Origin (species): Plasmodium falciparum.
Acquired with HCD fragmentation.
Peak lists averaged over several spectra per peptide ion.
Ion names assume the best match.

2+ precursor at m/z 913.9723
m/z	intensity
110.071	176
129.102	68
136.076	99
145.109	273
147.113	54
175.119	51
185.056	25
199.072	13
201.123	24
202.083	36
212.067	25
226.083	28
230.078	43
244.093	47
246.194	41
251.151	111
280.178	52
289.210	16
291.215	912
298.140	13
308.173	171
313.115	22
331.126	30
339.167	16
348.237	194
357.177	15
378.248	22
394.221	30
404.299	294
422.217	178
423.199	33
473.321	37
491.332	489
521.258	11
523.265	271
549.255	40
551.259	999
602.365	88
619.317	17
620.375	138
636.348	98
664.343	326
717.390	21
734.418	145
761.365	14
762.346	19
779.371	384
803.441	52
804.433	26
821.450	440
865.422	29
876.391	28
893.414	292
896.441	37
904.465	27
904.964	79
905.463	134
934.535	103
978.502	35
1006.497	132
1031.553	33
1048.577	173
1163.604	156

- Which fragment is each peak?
  - 291.215: y(1)
- 404.299: y(2)
- 491.332: y(3)
- 620.375: y(4)
- 734.418: y(5)
- 821.450: y(6)
- 934.535: y(7)
- 1048.577: y(8)
- 1163.604: y(9)
- 308.173: b(1)
- 422.217: b(2)
- 551.259: b(3)
- 664.343: b(4)
- 779.371: b(5)
- 893.414: b(6)
- 1006.497: b(7)
- 473.321: y(3)-H2O
- 602.365: y(4)-H2O
- 717.390: y(5)-NH3
- 803.441: y(6)-H2O
- 1031.553: y(8)-NH3
- 761.365: b(5)-H2O
- 762.346: b(5)-NH3
- 876.391: b(6)-NH3
- 280.178: a(1)
- 394.221: a(2)
- 523.265: a(3)
- 636.348: a(4)
- 865.422: a(6)
- 978.502: a(7)
- 904.964: precursor-H2O^2
- 905.463: precursor-NH3^2
- 201.123: internal IS
- 202.083: internal SN
- 226.083: internal NE-H2O
- 230.078: internal DN
- 244.093: internal NE
- 313.115: internal SNE-H2O
- 331.126: internal SNE
- 339.167: internal NEI-H2O
- 357.177: internal NEI
- 136.076: imm(Y)
- 145.109: cleaved tag
- 804.433: y(6)-H2O M+1

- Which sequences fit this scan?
  [iTRAQ4plex]-YNEIDNISNESIK[iTRAQ4plex]
Probability: 99%

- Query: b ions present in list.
  b1, b2, b3, b4, b5, b6 and b7.

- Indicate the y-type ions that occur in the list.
  y1, y2, y3, y4, y5, y6, y7, y8 and y9.

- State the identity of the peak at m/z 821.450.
  Assignment for m/z 821.450: y(6), i.e. the last 6 residues (SNESIK), charge 1+.